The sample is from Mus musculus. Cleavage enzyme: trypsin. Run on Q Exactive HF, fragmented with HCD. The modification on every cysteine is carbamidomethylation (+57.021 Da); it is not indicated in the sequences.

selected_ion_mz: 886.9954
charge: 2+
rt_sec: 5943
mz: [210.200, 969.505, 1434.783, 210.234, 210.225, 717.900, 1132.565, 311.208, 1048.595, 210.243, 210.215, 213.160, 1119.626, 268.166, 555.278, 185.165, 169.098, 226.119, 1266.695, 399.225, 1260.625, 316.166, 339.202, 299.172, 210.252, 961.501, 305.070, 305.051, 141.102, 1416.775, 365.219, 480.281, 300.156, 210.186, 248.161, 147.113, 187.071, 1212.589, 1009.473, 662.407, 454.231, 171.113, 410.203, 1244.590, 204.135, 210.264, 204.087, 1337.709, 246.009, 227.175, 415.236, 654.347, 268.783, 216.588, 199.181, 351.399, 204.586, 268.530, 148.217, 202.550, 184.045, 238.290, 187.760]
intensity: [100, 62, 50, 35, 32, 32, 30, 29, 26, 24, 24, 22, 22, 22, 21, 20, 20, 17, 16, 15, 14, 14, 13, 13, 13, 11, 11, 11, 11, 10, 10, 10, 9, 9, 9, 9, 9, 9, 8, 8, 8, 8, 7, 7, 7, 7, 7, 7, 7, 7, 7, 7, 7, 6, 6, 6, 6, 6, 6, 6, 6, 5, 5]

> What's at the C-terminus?
K, that is, lysine.

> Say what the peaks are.
147.113 = y1 +K; 248.161 = y2 +T; 662.407 = y6; 1048.595 = y10; 1119.626 = y11 +A; 1266.695 = y12 +F; 1434.783 = y14 +PA; 717.900 = y14²⁺; 171.113 = b2 +IG; 268.166 = b3 +P; 339.202 = b4 +A; 1416.775 = y14-H2O; 311.208 = a4; 226.119 = internal-GPA; 316.166 = internal-PAF

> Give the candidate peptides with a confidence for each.
* IGPAPAFAGDTISLTITK (99%)

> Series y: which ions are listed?
y1, y2, y6, y10, y11, y12 and y14.

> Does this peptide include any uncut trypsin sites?
It has none.